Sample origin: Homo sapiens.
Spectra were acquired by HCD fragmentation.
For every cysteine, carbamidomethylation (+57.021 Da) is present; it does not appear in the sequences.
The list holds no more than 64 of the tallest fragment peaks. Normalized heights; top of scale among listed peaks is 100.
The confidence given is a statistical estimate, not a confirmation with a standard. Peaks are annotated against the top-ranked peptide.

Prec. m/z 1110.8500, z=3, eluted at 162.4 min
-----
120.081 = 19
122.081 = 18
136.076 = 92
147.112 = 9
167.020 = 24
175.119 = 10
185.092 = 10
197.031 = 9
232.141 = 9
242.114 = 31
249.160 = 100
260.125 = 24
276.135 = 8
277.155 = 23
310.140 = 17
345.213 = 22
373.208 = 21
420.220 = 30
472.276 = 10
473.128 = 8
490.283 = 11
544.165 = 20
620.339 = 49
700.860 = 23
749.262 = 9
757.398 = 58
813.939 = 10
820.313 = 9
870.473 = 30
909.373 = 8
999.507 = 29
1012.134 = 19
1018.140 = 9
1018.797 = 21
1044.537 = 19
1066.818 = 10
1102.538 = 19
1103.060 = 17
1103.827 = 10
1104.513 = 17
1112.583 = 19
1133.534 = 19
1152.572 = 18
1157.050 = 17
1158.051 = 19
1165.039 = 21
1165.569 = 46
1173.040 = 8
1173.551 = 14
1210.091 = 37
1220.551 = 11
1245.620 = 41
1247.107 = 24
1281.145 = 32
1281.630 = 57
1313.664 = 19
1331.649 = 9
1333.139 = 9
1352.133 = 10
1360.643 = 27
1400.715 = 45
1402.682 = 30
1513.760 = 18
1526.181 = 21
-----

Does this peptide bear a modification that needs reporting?
No, none to report.

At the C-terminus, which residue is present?
Arginine, R.

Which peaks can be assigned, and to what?
136.076 (immonium Y); 757.398 (y(7)+); 620.339 (y(6)+); 1400.715 (y(13)+); 1245.620 (y(23)++); 1210.091 (y(22)++); 1281.145 (y(24)++); 420.220 (y(4)+); 870.473 (y(8)+); 999.507 (y(9)+); 700.860 (y(13)++); 1044.537 (y(19)++); 1313.664 (y(12)+); 1152.572 (y(21)++); 175.119 (y(1)+); 813.939 (y(15)++); 1331.649 (y(25)++); 232.141 (y(2)+)

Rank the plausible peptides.
YCCGAGTAADTDMTTQLISSNLELHSLSTGR
Confidence: fairly high

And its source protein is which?
Proteasome subunit beta type-7 (PSMB7, Q99436), residues 85 to 115.